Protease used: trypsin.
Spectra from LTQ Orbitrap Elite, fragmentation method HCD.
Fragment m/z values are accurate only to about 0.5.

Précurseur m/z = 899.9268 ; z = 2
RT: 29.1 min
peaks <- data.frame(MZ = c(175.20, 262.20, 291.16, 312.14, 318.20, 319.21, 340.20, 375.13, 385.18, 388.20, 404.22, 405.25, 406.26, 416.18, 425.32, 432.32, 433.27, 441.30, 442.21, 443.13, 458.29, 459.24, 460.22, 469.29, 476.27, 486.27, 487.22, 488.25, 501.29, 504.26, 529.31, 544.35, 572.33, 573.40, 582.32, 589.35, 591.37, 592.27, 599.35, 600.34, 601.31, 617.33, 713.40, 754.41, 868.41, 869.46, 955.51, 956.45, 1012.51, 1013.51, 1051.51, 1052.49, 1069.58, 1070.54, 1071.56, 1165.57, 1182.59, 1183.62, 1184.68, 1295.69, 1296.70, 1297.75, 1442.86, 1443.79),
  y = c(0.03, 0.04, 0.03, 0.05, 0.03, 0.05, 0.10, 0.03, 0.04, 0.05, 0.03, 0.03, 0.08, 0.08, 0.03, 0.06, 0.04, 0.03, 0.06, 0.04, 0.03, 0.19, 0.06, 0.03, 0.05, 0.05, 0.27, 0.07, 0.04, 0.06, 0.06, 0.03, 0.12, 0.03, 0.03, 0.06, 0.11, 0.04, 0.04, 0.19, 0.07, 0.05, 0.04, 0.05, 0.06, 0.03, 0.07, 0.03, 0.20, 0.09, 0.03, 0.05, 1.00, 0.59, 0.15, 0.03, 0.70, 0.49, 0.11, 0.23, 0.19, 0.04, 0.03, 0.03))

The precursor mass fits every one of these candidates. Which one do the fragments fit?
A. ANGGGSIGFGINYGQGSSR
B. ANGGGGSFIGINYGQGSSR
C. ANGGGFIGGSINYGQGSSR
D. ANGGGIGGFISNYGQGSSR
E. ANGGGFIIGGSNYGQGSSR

Best fit: E
The b and y ions that match come to 7 for A, 8 for B, 11 for C, 8 for D and 14 for E.

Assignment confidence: almost certain, 99%
Peak identities: 175.20 = y1, 262.20 = y2, 406.26 = y4, 591.37 = y6, 754.41 = y7, 868.41 = y8, 955.51 = y9, 1012.51 = y10, 1069.58 = y11, 1182.59 = y12, 1295.69 = y13, 1442.86 = y14, 504.26 = b6, 617.33 = b7, 388.20 = y4-H2O, 1051.51 = y11-H2O, 1052.49 = y11-NH3, 1165.57 = y12-NH3, 340.20 = b5-NH3, 486.27 = b6-H2O, 487.22 = b6-NH3, 599.35 = b7-H2O, 600.34 = b7-NH3, 713.40 = b8-NH3, 476.27 = a6, 589.35 = a7, 488.25 = b6-NH3 isotope, 592.27 = y6 isotope, 601.31 = b7-NH3 isotope, 869.46 = y8 isotope, 956.45 = y9 isotope, 1013.51 = y10 isotope, 1070.54 = y11 isotope, 1183.62 = y12 isotope, 1296.70 = y13 isotope, 1443.79 = y14 isotope